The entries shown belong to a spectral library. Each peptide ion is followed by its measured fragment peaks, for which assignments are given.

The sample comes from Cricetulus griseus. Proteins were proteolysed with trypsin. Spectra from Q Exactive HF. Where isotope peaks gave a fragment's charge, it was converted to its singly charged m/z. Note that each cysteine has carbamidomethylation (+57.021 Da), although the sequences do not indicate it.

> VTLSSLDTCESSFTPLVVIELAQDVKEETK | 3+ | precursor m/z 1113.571
(173.128,188) a2,
(183.113,187) b2-H2O,
(183.149,185) int PL-CO,
(187.144,160) int TL-CO,
(201.123,306) b2,
(211.143,253) int PL,
(215.139,162) int TL,
(248.160,131) y2,
(262.151,197),
(270.145,194),
(284.161,168),
(296.197,190) b3-H2O,
(310.212,334) int PLV,
(339.166,125),
(377.112,128) int DTC,
(409.279,127) int PLVV,
(452.248,195),
(466.265,133),
(506.243,174) y4,
(583.343,128) b6-H2O,
(634.344,293) y5,
(651.401,149),
(733.411,409) y6,
(848.433,314) y7,
(906.012,181) y16++,
(959.469,243),
(976.500,219) y8,
(977.482,211),
(1047.527,764) y9,
(1067.500,128),
(1117.591,127),
(1160.610,557) y10,
(1289.658,568) y11,
(1402.737,767) y12,
(1404.736,135),
(1501.803,999) y13,
(1600.860,274) y14,
(1811.020,722) y16,
(1812.981,355),
(1912.054,454) y17
Conf.: 0.99

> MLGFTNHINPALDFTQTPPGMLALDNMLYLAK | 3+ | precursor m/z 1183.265
(147.113,112) y1,
(212.103,89) int NP,
(217.136,79) a2,
(218.151,118) y2,
(230.114,126) int TQ,
(331.233,107) y3,
(355.180,95),
(358.205,114),
(397.209,174) int PALD,
(494.297,171) y4,
(680.384,108),
(773.379,111) a7,
(784.369,122),
(795.407,91),
(801.365,143) b7,
(823.940,569) y15++,
(852.458,117) y7,
(897.445,88) b8-NH3,
(909.438,124),
(914.464,282) b8,
(967.493,105) y8,
(1011.470,133) b9-NH3,
(1028.500,513) b9,
(1040.496,124),
(1080.574,117) y9,
(1125.569,81) b10,
(1151.610,278) y10,
(1153.579,181),
(1180.577,88),
(1264.705,90) y11,
(1309.662,208) b12,
(1316.637,173),
(1394.717,80),
(1425.697,104),
(1429.744,79),
(1549.801,135) y14,
(1571.746,164) b14,
(1646.867,218) y15,
(1647.857,999),
(1648.881,82)
Conf.: 0.99

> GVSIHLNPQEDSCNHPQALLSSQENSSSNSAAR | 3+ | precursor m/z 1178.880
(226.118,116) b3-H2O,
(251.150,161) int IH,
(347.182,92),
(466.277,165) a5,
(476.263,105) b5-H2O,
(494.271,252) b5,
(579.361,132) a6,
(589.347,114) b6-H2O,
(607.357,257) b6,
(721.400,298) b7,
(779.363,93) y8,
(893.407,181) y9,
(923.947,89) y18++,
(968.351,203),
(1022.451,142) y10,
(1082.396,95),
(1150.501,128) y11,
(1173.021,107) y22++,
(1173.531,210) y22++ isotope,
(1198.704,147),
(1237.541,249) y12,
(1324.572,548) y13,
(1437.653,393) b13,
(1550.738,121) y15,
(1551.722,114),
(1621.778,224) y16,
(1688.744,140) b15,
(1829.868,117) y18-NH3,
(1846.900,476) y18,
(1848.857,137),
(2097.979,115) b19,
(2460.083,102) y23,
(2797.197,298) y26-NH3,
(2814.216,999) y26,
(2911.231,267) y27-NH3,
(2928.255,518) y27,
(3023.317,113),
(3041.339,344) y28,
(3178.404,316) y29,
(3534.616,300) parent
Conf.: 0.99